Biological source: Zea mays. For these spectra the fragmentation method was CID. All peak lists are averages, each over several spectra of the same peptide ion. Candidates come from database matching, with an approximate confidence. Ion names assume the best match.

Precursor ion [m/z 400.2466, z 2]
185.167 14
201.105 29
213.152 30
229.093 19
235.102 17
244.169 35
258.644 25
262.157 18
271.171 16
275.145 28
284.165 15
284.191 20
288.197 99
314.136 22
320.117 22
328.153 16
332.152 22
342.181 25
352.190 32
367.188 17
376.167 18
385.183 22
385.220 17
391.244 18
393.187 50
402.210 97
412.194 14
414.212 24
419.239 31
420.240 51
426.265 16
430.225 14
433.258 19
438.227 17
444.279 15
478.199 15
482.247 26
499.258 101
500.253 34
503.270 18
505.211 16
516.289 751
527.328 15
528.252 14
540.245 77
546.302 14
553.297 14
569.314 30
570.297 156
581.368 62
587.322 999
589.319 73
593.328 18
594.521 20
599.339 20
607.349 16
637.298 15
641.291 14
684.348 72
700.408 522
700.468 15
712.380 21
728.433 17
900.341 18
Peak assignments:
y5 587.322
y4 516.289
y6 700.408
y5-NH3 570.297
y4-NH3 499.258
y2 288.197
y3-NH3 402.210
y4-NH3 iso1 500.253
y3 419.239
b2 213.152
int. PM-CO 201.105
y6-NH3(2+) 342.181
y4(2+) 258.644
b3 284.191
int. PM 229.093
parent-H2O(2+) 391.244
y2-NH3 271.171
b6-H2O 607.349
a2 185.167
Peptide call: VLAPMLR
Chance of being right: 0.99
Modified residues: none
Theoretical neutral mass: 798.4786 Da
Order not shown by the fragments: L6-R7